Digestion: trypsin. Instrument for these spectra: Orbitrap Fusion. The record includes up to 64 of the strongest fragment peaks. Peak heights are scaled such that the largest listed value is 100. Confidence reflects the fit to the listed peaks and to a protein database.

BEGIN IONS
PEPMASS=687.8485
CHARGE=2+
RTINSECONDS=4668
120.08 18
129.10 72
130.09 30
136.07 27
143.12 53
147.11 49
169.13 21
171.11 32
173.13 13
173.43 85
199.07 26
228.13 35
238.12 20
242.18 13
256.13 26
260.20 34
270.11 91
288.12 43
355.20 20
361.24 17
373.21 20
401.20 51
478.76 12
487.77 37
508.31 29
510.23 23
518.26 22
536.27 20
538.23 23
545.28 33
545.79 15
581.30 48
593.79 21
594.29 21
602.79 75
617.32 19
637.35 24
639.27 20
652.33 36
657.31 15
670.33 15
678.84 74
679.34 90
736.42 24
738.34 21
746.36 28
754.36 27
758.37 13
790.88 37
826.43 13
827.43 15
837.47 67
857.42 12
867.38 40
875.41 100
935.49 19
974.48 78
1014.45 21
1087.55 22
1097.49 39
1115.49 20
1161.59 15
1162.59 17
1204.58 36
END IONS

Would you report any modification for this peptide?
No.

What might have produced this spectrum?
AVDDHTVEFTLK
How sure: near certain, 99%
Competing matches: none

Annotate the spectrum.
  120.08 imm. F
  129.10 y1-H2O
  130.09 y1-NH3
  143.12 a2
  147.11 y1
  171.11 b2
  242.18 y2-H2O
  260.20 y2
  361.24 y3
  478.76 y8-H2O++
  487.77 y8++
  508.31 y4
  510.23 a5
  536.27 y9-H2O++
  538.23 b5
  545.28 y9++
  593.79 y10-H2O++
  594.29 y10-H2O++ isotope
  602.79 y10++
  637.35 y5
  639.27 b6
  652.33 y11++
  678.84 precursor-H2O++
  679.34 precursor-H2O++ isotope
  736.42 y6
  738.34 b7
  837.47 y7
  867.38 b8
  1014.45 b9
  1097.49 b10-H2O
  1115.49 b10
  1204.58 y10

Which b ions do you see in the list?
b2, b5, b6, b7, b8, b9 and b10.

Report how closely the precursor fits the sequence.
Calculation gives m/z 687.8486, hence an error of -0.2 ppm.

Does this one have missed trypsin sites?
No site was missed.